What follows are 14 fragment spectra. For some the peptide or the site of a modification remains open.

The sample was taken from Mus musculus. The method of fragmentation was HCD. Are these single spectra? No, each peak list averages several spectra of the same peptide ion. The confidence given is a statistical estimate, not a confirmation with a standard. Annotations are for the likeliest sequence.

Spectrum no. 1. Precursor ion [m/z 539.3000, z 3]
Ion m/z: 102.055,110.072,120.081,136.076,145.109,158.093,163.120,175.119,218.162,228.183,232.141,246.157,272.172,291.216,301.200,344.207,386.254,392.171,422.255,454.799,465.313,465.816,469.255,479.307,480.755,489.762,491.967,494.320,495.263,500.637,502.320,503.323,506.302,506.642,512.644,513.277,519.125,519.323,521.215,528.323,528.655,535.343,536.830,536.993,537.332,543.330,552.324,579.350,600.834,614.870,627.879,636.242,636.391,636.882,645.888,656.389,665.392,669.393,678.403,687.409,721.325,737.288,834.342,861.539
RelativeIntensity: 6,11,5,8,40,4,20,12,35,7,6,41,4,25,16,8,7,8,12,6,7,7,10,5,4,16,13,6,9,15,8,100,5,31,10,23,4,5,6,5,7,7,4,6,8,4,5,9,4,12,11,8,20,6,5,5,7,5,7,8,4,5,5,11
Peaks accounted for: 291.216 (y1), 422.255 (y2), 535.343 (y3), 636.391 (y4), 454.799 (y5++), 503.323 (y6++), 246.157 (b1), 494.320 (y6-H2O++), 636.882 (y9-H3PO4++), 513.277 (b4-H3PO4), 218.162 (a1), 506.642 (parent-H3PO4+++), 145.109 (whole tag)
Peptide: [iTRAQ4plex]-TPTS[Phospho]PK[iTRAQ4plex]TLMK[iTRAQ4plex]
Estimated confidence: 0.95

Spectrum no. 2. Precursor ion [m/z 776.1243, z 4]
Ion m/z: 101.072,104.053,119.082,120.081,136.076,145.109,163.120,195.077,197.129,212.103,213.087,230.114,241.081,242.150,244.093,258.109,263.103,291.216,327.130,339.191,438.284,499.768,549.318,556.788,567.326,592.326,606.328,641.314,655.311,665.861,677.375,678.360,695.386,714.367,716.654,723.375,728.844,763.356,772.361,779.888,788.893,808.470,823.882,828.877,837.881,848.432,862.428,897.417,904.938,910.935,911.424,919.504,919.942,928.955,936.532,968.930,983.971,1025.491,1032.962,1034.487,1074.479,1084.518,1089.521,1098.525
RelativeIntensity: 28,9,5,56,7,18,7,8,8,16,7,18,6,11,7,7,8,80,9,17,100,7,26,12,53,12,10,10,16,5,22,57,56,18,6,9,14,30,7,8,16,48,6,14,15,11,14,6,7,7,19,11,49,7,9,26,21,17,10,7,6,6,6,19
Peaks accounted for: 291.216 (y1), 438.284 (y2), 567.326 (y3), 695.386 (y4), 808.470 (y5), 936.532 (y6), 714.367 (y10++), 779.888 (y11++), 655.311 (b11++), 728.844 (b12++), 772.361 (b13++), 837.881 (b14++), 911.424 (b15++), 968.930 (b16++), 1032.962 (b17++), 549.318 (y3-H2O), 677.375 (y4-H2O), 678.360 (y4-NH3), 339.191 (y4-H2O++), 919.504 (y6-NH3), 499.768 (b9-H3PO4++), 556.788 (b10-H3PO4++), 606.328 (b11-H3PO4++), 723.375 (b13-H3PO4++), 763.356 (b13-H2O++), 788.893 (b14-H3PO4++), 828.877 (b14-H2O++), 862.428 (b15-H3PO4++), 919.942 (b16-H3PO4++), 983.971 (b17-H3PO4++), 1034.487 (b18-H3PO4++), 1074.479 (b18-H2O++), 1098.525 (b19-H3PO4++), 212.103 (internal QT-H2O), 230.114 (internal QT), 242.150 (internal QI), 244.093 (internal DQ), 258.109 (internal QE), 263.103 (internal FD), 101.072 (imm Q), 104.053 (imm M), 120.081 (imm F), 145.109 (whole tag)
Peptide: [iTRAQ4plex]-RRAGAEGSS[Phospho]NVFSMFDQTQIQEFK[iTRAQ4plex]
Estimated confidence: 0.55
Other candidates: [iTRAQ4plex]-RRAGAEGS[Phospho]SNVFSMFDQTQIQEFK[iTRAQ4plex], probability 0.40

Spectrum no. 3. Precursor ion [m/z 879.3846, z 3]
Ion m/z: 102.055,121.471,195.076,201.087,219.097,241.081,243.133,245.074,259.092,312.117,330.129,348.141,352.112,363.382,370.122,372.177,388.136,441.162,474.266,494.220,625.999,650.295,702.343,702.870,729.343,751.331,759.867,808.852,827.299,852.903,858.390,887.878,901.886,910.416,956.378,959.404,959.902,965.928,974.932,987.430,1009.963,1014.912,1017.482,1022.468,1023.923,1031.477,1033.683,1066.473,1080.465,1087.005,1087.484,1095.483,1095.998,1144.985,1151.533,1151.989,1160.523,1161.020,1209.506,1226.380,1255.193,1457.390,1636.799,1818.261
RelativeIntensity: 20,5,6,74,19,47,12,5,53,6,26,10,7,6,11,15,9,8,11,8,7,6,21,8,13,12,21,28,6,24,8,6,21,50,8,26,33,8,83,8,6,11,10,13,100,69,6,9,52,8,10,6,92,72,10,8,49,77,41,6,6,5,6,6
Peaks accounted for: 959.404 (b15++), 1023.923 (b16++), 1080.465 (b17++), 1144.985 (b18++), 1209.506 (b19++), 1151.989 (y19-H2O++), 974.932 (b16-H3PO4++), 1014.912 (b16-H2O++), 1031.477 (b17-H3PO4++), 1095.998 (b18-H3PO4++), 1160.523 (b19-H3PO4++), 241.081 (internal EE-H2O), 243.133 (internal EI), 259.092 (internal EE), 372.177 (internal EIE), 102.055 (imm E), 959.902 (b15++ isotope), 1161.020 (b19-H3PO4++ isotope)
Peptide: [iTRAQ4plex]-NGIC[Carbamidomethyl]MPS[Phospho]DHSHFPRGEIEESI
Estimated confidence: 0.60
Other candidates: [iTRAQ4plex]-NGIC[Carbamidomethyl]MPSDHS[Phospho]HFPRGEIEESI, probability 0.30

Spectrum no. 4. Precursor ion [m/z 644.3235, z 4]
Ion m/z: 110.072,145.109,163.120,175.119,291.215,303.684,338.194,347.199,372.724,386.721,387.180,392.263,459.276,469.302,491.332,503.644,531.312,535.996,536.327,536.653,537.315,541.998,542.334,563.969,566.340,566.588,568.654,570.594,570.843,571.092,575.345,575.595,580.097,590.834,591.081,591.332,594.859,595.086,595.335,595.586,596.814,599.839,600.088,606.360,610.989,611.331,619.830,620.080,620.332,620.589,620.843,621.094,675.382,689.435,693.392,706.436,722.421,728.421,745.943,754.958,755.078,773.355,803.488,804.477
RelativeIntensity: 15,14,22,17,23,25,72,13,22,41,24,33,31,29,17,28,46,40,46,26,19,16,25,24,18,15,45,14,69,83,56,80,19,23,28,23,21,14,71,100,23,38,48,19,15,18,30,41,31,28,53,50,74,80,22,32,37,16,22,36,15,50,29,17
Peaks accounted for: 291.215 (y1), 392.263 (y2), 491.332 (y3), 689.435 (y5), 568.654 (y12+++), 706.436 (y10-H3PO4++), 754.958 (y11-H3PO4++), 803.488 (y12-H3PO4++), 469.302 (b3-H3PO4), 606.360 (b4-H3PO4), 303.684 (b4-H3PO4++), 773.355 (b5-H3PO4), 387.180 (b5-H3PO4++), 619.830 (parent-H3PO4++++), 110.072 (imm H), 145.109 (whole tag), 620.080 (parent-H3PO4++++ isotope), 620.332 (parent-H3PO4++++ 2nd isotope), 620.589 (parent-H3PO4++++ 3rd isotope)
Peptide: [iTRAQ4plex]-RVS[Phospho]HS[Phospho]PPPK[iTRAQ4plex]QRS[Phospho]PTVTK[iTRAQ4plex]
Estimated confidence: 0.98

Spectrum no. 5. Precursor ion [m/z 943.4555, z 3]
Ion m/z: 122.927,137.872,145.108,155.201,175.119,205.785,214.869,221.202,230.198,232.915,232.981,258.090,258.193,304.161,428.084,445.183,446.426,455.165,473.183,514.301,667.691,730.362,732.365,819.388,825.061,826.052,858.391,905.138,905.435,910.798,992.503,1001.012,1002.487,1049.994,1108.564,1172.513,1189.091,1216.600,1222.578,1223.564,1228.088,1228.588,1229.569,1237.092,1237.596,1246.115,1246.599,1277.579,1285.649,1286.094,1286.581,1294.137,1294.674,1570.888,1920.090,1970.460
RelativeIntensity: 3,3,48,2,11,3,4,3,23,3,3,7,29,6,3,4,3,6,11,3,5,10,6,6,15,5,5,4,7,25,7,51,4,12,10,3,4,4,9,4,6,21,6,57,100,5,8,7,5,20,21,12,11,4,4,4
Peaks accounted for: 175.119 (y1), 304.161 (y2), 1049.994 (y18++), 1286.094 (y22++), 258.193 (b1), 730.362 (b5), 732.365 (y13-H3PO4++), 1001.012 (y18-H3PO4++), 1108.564 (y20-H3PO4++), 1237.092 (y22-H3PO4++), 1277.579 (y22-NH3++), 230.198 (a1), 910.798 (parent-H3PO4+++), 258.090 (internal PC[Carbamidomethyl]), 473.183 (internal PC[Carbamidomethyl]SQ), 145.108 (whole tag), 1237.596 (y22-H3PO4++ isotope), 1286.581 (y22++ isotope)
Peptide: [iTRAQ4plex]-IPC[Carbamidomethyl]SQPPTIEHGSINLPRS[Phospho]SEER
Estimated confidence: 0.40
Other candidates: [iTRAQ4plex]-IPC[Carbamidomethyl]SQPPTIEHGSINLPRSS[Phospho]EER, probability 0.30; [iTRAQ4plex]-IPC[Carbamidomethyl]SQPPTIEHGS[Phospho]INLPRSSEER, probability 0.20

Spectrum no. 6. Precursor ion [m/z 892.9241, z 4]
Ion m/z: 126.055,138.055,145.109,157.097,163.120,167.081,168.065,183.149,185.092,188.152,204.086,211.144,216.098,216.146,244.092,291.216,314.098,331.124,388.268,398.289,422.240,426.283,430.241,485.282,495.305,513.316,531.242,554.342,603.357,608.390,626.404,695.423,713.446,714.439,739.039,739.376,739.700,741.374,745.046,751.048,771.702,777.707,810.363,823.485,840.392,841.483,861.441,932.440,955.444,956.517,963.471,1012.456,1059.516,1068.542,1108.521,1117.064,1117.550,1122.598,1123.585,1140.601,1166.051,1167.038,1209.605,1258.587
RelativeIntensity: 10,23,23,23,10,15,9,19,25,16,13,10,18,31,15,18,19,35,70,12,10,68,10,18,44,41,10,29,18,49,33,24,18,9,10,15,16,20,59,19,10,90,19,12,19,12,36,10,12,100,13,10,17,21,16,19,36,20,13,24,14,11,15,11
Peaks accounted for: 291.216 (y1), 388.268 (y2), 810.363 (y20+++), 216.146 (b1), 426.283 (b3), 513.316 (b4), 626.404 (b5), 841.483 (b7), 956.517 (b8), 1140.601 (b10), 554.342 (y4-H3PO4), 955.444 (y16-H3PO4++), 1012.456 (y17-H3PO4++), 1166.051 (y20-H3PO4++), 495.305 (b4-H2O), 608.390 (b5-H2O), 695.423 (b6-H2O), 823.485 (b7-H2O), 1122.598 (b10-H2O), 1123.585 (b10-NH3), 188.152 (a1), 398.289 (a3), 157.097 (internal PS-CO), 167.081 (internal PS-H2O), 183.149 (internal PI-CO), 185.092 (internal PS), 211.144 (internal PI), 216.098 (internal SQ), 244.092 (internal QD), 331.124 (internal SQD), 422.240 (internal PPLN), 145.109 (whole tag)
Peptide: [iTRAQ4plex]-APISLSQDPSPPLNGSTTSC[Carbamidomethyl]GPDRRT[Phospho]PS[Phospho]PK[iTRAQ4plex]
Estimated confidence: 0.45
Other candidates: [iTRAQ4plex]-APISLSQDPSPPLNGSTTS[Phospho]C[Carbamidomethyl]GPDRRTPS[Phospho]PK[iTRAQ4plex], probability 0.20; [iTRAQ4plex]-APISLSQDPSPPLNGS[Phospho]TTSC[Carbamidomethyl]GPDRRTPS[Phospho]PK[iTRAQ4plex], probability 0.15; [iTRAQ4plex]-APISLSQDPSPPLNGSTT[Phospho]SC[Carbamidomethyl]GPDRRTPS[Phospho]PK[iTRAQ4plex], probability 0.05

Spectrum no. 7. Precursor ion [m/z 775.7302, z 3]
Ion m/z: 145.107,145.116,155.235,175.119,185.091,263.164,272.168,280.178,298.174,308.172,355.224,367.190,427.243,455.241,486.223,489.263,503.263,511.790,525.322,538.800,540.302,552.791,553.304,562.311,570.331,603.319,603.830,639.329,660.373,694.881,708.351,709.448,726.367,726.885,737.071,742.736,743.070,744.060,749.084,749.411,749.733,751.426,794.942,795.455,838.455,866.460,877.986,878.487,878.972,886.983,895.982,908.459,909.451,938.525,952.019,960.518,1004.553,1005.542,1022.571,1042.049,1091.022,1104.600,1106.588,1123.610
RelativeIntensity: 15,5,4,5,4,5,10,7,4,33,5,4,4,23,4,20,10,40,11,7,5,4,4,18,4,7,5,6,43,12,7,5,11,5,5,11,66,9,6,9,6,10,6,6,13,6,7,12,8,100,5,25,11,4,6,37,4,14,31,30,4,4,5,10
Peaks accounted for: 175.119 (y1), 272.168 (y2), 525.322 (y4), 263.164 (y4++), 709.448 (y6), 355.224 (y6++), 1022.571 (y9), 511.790 (y9++), 1123.610 (y10), 562.311 (y10++), 660.373 (y12++), 308.172 (b1), 455.241 (b2), 639.329 (b4), 726.367 (b5), 1004.553 (y9-H2O), 1106.588 (y10-NH3), 553.304 (y10-H2O++), 694.881 (y13-H3PO4++), 751.426 (y14-H3PO4++), 794.942 (y15-H3PO4++), 838.455 (y16-H3PO4++), 886.983 (y17-H3PO4++), 960.518 (y18-H3PO4++), 708.351 (b5-H2O), 908.459 (b7-H3PO4), 1104.600 (b9-H3PO4), 280.178 (a1), 427.243 (a2), 743.070 (parent-H3PO4+++), 185.091 (internal PS), 298.174 (internal PVT), 145.107 (whole tag), 795.455 (y15-H3PO4++ isotope), 909.451 (b7-H3PO4 isotope)
Peptide: [iTRAQ4plex]-YFPSSLS[Phospho]PVTPSEALPRPR
Estimated confidence: 0.99

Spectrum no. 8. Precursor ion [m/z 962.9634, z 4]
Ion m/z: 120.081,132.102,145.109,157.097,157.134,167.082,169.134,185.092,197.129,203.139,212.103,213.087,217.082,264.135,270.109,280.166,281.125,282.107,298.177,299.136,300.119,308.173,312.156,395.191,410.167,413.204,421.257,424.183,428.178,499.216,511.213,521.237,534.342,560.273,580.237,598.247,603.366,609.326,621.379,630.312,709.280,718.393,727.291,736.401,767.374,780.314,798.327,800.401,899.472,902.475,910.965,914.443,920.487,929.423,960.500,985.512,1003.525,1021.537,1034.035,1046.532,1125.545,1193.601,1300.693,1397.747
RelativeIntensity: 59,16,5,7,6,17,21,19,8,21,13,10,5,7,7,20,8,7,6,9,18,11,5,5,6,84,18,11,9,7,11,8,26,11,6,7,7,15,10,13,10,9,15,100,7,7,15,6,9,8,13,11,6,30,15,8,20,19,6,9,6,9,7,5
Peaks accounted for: 132.102 (y1), 203.139 (y2), 630.312 (y6), 929.423 (y9), 1125.545 (y11), 308.173 (b1), 421.257 (b2), 534.342 (b3), 621.379 (b4), 736.401 (b5), 920.487 (b7), 1021.537 (b8), 603.366 (b4-H2O), 718.393 (b5-H2O), 902.475 (b7-H2O), 1003.525 (b8-H2O), 1300.693 (b11-H3PO4), 1397.747 (b12-H3PO4), 157.097 (internal PS-CO), 167.082 (internal PS-H2O), 169.134 (internal PV-CO), 185.092 (internal PS), 197.129 (internal PV), 212.103 (internal PN), 213.087 (internal DP), 217.082 (internal SE), 270.109 (internal PGD), 280.166 (internal PSL-H2O), 281.125 (internal SPN-H2O), 282.107 (internal SDP-H2O), 298.177 (internal PSL), 299.136 (internal SPN), 300.119 (internal SDP), 312.156 (internal DPV), 413.204 (internal LSDP), 424.183 (internal PGPGD), 428.178 (internal PNSE), 499.216 (internal PNSEA), 511.213 (internal PDSPN), 521.237 (internal PPGPGD), 598.247 (internal PDSPNS), 609.326 (internal PSLDPV), 120.081 (imm F), 145.109 (whole tag)
Peptide: [iTRAQ4plex]-YLLSDPSTPLS[Phospho]PPGPGDVFFPSLDPVPDSPNSEAI
Estimated confidence: 0.85

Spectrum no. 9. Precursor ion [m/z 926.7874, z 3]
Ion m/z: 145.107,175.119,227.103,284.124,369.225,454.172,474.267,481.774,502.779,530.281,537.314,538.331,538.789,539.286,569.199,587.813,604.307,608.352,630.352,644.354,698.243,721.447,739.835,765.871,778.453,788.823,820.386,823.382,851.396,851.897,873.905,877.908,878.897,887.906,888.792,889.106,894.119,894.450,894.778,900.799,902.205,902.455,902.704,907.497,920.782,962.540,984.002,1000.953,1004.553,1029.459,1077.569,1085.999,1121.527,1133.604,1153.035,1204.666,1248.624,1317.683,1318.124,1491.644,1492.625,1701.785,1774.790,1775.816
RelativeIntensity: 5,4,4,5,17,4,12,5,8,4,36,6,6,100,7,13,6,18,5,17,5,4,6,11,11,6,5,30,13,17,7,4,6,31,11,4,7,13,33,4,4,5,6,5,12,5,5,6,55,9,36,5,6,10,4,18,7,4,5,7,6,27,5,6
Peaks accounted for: 175.119 (y1), 369.225 (y3), 537.314 (y5), 608.352 (y6), 778.453 (y8), 907.497 (y9), 1004.553 (y10), 502.779 (y10++), 1133.604 (y11), 1248.624 (y12), 1491.644 (y13), 1701.785 (y15), 851.396 (y15++), 1153.035 (y19++), 474.267 (b3), 962.540 (b6), 481.774 (b6++), 1077.569 (b7), 539.286 (b7++), 587.813 (b8++), 644.354 (b9++), 765.871 (b10++), 823.382 (b11++), 1774.790 (b12), 887.906 (b12++), 1000.953 (b14++), 1029.459 (b15++), 1085.999 (b16++), 1121.527 (b17++), 530.281 (b7-H2O++), 878.897 (b12-H2O++), 894.119 (parent-H3PO4+++), 920.782 (parent-H2O+++), 227.103 (internal EP), 284.124 (internal PEG), 454.172 (internal PIY[Phospho]), 569.199 (internal DPIY[Phospho]), 604.307 (internal DSK[iTRAQ4plex]E), 698.243 (internal PIY[Phospho]DE), 145.107 (whole tag), 851.897 (y15++ isotope), 894.450 (parent-H3PO4+++ isotope), 894.778 (parent-H3PO4+++ 2nd isotope), 1492.625 (y13 isotope), 1775.816 (b12 isotope)
Peptide: [iTRAQ4plex]-LTDSK[iTRAQ4plex]EDPIY[Phospho]DEPEGLAPAPPR
Estimated confidence: 0.99

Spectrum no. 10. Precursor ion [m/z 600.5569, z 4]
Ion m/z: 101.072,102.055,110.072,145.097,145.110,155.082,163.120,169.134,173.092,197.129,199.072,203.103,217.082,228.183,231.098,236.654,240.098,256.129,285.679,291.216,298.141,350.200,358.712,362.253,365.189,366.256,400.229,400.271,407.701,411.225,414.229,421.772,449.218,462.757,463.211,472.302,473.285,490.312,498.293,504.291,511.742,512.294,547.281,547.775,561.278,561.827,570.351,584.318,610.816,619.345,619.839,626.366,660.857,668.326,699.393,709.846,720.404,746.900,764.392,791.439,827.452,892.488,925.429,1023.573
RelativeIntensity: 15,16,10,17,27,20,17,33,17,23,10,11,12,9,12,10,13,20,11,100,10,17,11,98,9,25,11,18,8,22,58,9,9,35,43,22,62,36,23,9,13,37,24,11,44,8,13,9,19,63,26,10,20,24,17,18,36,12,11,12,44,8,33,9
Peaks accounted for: 291.216 (y1), 362.253 (y2), 490.312 (y3), 720.404 (y5), 791.439 (y6), 892.488 (y7), 668.326 (b4), 925.429 (b6), 511.742 (b7++), 561.278 (b8++), 610.816 (b9++), 472.302 (y3-H2O), 473.285 (y3-NH3), 570.351 (b4-H3PO4), 285.679 (b4-H3PO4++), 699.393 (b5-H3PO4), 350.200 (b5-H3PO4++), 827.452 (b6-H3PO4), 414.229 (b6-H3PO4++), 462.757 (b7-H3PO4++), 1023.573 (b8-H3PO4), 512.294 (b8-H3PO4++), 561.827 (b9-H3PO4++), 709.846 (b11-H2O++), 145.097 (internal TA-CO), 155.082 (internal TA-H2O), 169.134 (internal PV-CO), 173.092 (internal TA), 197.129 (internal PV), 199.072 (internal DT-H2O), 203.103 (internal TE-CO), 217.082 (internal DT), 231.098 (internal TE), 411.225 (internal PVVD), 101.072 (imm Q), 102.055 (imm E), 145.110 (whole tag)
Peptide: [iTRAQ4plex]-RSLS[Phospho]EQPVVDTATATEQAK[iTRAQ4plex]
Estimated confidence: 0.50
Other candidates: [iTRAQ4plex]-RS[Phospho]LSEQPVVDTATATEQAK[iTRAQ4plex], probability 0.50

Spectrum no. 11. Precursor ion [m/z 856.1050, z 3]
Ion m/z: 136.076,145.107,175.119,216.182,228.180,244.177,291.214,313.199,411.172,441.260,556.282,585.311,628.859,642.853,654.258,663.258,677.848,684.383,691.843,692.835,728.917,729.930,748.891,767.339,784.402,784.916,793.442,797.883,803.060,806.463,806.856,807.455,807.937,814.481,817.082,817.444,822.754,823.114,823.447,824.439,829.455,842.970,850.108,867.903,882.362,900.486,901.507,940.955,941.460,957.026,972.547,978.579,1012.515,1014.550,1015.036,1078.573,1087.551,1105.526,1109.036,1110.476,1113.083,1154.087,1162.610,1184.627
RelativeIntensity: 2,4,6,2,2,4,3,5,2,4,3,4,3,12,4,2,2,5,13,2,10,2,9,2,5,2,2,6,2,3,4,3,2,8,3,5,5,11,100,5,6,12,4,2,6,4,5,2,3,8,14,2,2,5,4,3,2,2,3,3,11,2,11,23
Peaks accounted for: 175.119 (y1), 814.481 (y7), 901.507 (y8), 972.547 (y9), 1184.627 (y11), 728.917 (y12++), 793.442 (y13++), 842.970 (y14++), 900.486 (y15++), 957.026 (y16++), 1014.550 (y17++), 1078.573 (y18++), 244.177 (b1), 411.172 (b2), 654.258 (b4), 767.339 (b5), 882.362 (b6), 1110.476 (b8), 691.843 (b9++), 797.883 (b11++), 784.916 (y13-NH3++), 1113.083 (y19-H3PO4++), 313.199 (b2-H3PO4), 441.260 (b3-H3PO4), 556.282 (b4-H3PO4), 784.402 (b6-H3PO4), 1012.515 (b8-H3PO4), 642.853 (b9-H3PO4++), 748.891 (b11-H3PO4++), 867.903 (b13-H2O++), 216.182 (a1), 823.447 (parent-H3PO4+++), 850.108 (parent-H2O+++), 145.107 (whole tag), 1015.036 (y17++ isotope)
Peptide: [iTRAQ4plex]-VS[Phospho]QDLDVEK[iTRAQ4plex]PDASPTSLQLR
Estimated confidence: 0.99

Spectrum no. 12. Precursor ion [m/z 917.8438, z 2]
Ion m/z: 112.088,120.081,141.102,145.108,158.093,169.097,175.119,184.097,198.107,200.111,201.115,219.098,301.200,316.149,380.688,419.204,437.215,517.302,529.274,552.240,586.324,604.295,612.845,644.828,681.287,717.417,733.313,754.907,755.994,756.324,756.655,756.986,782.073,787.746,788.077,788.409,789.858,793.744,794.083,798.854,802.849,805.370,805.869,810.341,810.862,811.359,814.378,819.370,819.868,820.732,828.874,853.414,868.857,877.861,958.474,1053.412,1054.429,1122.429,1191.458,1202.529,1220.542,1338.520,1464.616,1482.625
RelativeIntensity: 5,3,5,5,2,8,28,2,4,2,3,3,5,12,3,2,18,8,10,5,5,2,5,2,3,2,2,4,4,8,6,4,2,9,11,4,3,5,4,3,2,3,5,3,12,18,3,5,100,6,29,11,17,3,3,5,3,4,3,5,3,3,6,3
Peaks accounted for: 175.119 (y1), 437.215 (y3), 552.240 (y4), 681.287 (y5), 810.341 (y6), 1053.412 (y9), 158.093 (y1-NH3), 419.204 (y3-H2O), 1122.429 (y10-H3PO4), 517.302 (b3-H3PO4), 868.857 (parent-H3PO4++), 112.088 (imm R-NH3), 120.081 (imm F), 145.108 (whole tag), 1054.429 (y9 isotope)
Peptide: [iTRAQ4plex]-RFS[Phospho]S[Phospho]GGEEEDFDR
Estimated confidence: 0.99

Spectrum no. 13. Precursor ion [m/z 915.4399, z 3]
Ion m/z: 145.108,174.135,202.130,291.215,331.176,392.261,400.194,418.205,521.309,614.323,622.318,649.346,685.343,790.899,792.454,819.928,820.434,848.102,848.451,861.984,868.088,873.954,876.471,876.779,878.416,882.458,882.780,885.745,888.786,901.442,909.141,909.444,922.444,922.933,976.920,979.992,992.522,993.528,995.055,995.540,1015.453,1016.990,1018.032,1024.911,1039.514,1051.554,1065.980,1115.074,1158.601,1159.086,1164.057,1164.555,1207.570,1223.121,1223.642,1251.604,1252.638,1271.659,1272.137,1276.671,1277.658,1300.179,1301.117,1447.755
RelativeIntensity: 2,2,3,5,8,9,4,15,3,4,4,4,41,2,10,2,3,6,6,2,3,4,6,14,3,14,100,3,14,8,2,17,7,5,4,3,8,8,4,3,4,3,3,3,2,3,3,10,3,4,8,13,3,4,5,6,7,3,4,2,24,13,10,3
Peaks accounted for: 291.215 (y1), 392.261 (y2), 521.309 (y3), 792.454 (y6), 1051.554 (y8), 1277.658 (y10), 922.444 (y15++), 1015.453 (y17++), 1065.980 (y18++), 1164.057 (y20++), 1207.570 (y21++), 202.130 (b1), 331.176 (b2), 418.205 (b3), 614.323 (b5), 901.442 (b8), 622.318 (b11++), 976.920 (b17++), 1016.990 (y18-H3PO4++), 1115.074 (y20-H3PO4++), 1158.601 (y21-H3PO4++), 1223.121 (y22-H3PO4++), 400.194 (b3-H2O), 685.343 (b13-H3PO4++), 878.416 (b16-H3PO4++), 174.135 (a1), 882.780 (parent-H3PO4+++), 909.444 (parent-H2O+++), 145.108 (whole tag), 922.933 (y15++ isotope), 1159.086 (y21-H3PO4++ isotope), 1164.555 (y20++ isotope), 1223.642 (y22-H3PO4++ isotope)
Peptide: [iTRAQ4plex]-GESPVTADVSRGS[Phospho]PEC[Carbamidomethyl]VGLTETK[iTRAQ4plex]
Estimated confidence: 0.98

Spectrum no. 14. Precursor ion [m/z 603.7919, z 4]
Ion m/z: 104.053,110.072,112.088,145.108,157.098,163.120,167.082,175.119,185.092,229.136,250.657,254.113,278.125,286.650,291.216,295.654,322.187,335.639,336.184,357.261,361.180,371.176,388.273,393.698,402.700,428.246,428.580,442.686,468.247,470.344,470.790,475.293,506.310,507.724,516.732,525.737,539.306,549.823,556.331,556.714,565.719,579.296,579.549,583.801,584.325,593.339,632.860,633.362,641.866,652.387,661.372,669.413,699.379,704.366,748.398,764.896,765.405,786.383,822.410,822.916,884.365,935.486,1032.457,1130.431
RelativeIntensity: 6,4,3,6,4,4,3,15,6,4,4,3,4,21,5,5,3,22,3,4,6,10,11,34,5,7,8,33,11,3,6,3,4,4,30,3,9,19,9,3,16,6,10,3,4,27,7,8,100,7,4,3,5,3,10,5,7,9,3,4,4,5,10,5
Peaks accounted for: 175.119 (y1), 593.339 (y12++), 641.866 (y13++), 428.246 (y13+++), 699.379 (y14++), 764.896 (y15++), 822.410 (y16++), 278.125 (b3++), 335.639 (b4++), 884.365 (b6), 442.686 (b6++), 1130.431 (b8), 565.719 (b8++), 632.860 (y13-H2O++), 229.136 (b3-H3PO4++), 286.650 (b4-H3PO4++), 336.184 (b5-H3PO4++), 786.383 (b6-H3PO4), 393.698 (b6-H3PO4++), 1032.457 (b8-H3PO4), 516.732 (b8-H3PO4++), 556.714 (b8-H2O++), 579.296 (parent-H3PO4++++), 104.053 (imm M), 112.088 (imm R-NH3), 145.108 (whole tag), 428.580 (y13+++ isotope), 579.549 (parent-H3PO4++++ isotope), 633.362 (y13-H2O++ isotope), 765.405 (y15++ isotope), 822.916 (y16++ isotope)
Peptide: [iTRAQ4plex]-SRS[Phospho]DVDMDPGSATAVLGPTRR
Estimated confidence: 0.50
Other candidates: [iTRAQ4plex]-S[Phospho]RSDVDMDPGSATAVLGPTRR, probability 0.40